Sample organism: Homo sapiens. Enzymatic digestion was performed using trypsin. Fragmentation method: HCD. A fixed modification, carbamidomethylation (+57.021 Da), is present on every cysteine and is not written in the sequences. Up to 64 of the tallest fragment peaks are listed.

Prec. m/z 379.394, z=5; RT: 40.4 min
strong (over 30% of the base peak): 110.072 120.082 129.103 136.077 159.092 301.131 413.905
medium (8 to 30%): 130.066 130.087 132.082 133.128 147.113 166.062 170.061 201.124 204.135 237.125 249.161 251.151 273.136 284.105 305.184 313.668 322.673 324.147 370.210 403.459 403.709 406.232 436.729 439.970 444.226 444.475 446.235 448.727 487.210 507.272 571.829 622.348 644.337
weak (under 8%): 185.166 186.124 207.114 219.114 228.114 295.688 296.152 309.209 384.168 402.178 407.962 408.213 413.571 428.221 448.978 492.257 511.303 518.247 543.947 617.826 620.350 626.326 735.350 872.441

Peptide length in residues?
Residue count: 16.

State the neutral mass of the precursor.
The m/z less the proton mass (1.00728), all multiplied by 5, is 1891.934 Da.

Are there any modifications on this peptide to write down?
No, none to report.

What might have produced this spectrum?
TYHWASFKDIHTTTGK, probability 0.99

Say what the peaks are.
* 110.072 = immonium H
* 136.077 = immonium Y
* 129.103 = y1-H2O
* 120.082 = immonium F
* 301.131 = int YH
* 159.092 = immonium W
* 130.087 = y1-NH3
* 305.184 = y3
* 273.136 = int YH-CO
* 204.135 = y2
* 507.272 = y5
* 322.673 = y6^2
* 147.113 = y1
* 406.232 = y4
* 237.125 = a2
* 644.337 = y6
* 324.147 = int HW
* 487.210 = int YHW
* 313.668 = y6-H2O^2
* 370.210 = y7-H2O^2
* 251.151 = int IH
* 436.729 = y8^2
* 402.178 = b3
* 296.152 = int HW-CO
* 384.168 = b3-H2O
* 428.221 = y8-NH3^2
* 626.326 = y6-H2O
* 872.441 = y8
* 492.257 = y9-NH3^2
* 186.124 = y2-H2O
* 617.826 = y11^2
* 735.350 = b12-H2O^2

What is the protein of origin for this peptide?
Phosphatidylserine synthase 1 (PTDSS1, P48651), residues 244 to 259.

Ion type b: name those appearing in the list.
b3.